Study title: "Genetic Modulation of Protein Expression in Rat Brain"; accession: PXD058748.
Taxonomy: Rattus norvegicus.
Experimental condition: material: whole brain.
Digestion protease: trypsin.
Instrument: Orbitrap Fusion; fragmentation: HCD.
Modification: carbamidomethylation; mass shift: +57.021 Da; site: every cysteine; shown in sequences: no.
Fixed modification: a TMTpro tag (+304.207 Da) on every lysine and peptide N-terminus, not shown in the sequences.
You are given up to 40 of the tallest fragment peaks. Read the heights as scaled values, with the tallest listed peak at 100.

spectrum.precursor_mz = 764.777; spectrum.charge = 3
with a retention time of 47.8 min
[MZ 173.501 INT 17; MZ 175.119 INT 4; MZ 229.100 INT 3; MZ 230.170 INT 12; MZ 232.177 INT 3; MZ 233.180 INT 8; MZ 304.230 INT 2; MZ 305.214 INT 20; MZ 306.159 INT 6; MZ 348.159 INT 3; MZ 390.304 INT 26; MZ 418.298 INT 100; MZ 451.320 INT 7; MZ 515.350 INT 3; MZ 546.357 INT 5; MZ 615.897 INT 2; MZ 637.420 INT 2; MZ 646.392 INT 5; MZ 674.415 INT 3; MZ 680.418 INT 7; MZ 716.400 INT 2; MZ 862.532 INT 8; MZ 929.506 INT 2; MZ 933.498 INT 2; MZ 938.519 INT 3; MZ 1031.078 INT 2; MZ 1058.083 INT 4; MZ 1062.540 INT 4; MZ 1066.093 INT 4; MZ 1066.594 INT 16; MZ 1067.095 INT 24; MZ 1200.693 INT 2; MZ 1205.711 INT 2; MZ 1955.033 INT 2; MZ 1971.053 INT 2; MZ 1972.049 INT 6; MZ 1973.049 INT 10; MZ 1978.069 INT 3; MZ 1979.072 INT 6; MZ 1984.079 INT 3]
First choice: LQQSGDELVRPGASVK
Confidence: near certain
Modifications: only the fixed ones; Chemical formula: C87[13C]14H172N24[15N]4O31; Order taken from the database: S4-D6, L8-R10, P11-A13, S14-V15
Annotated peaks:
305.214: whole tag
390.304: a1+
418.298: b1+
451.320: y1+
546.357: b2+
615.897: y9++
637.420: y3+
674.415: b3+
680.418: y10++
862.532: y6+
929.506: y15-NH3++
933.498: b6+
1062.540: b7+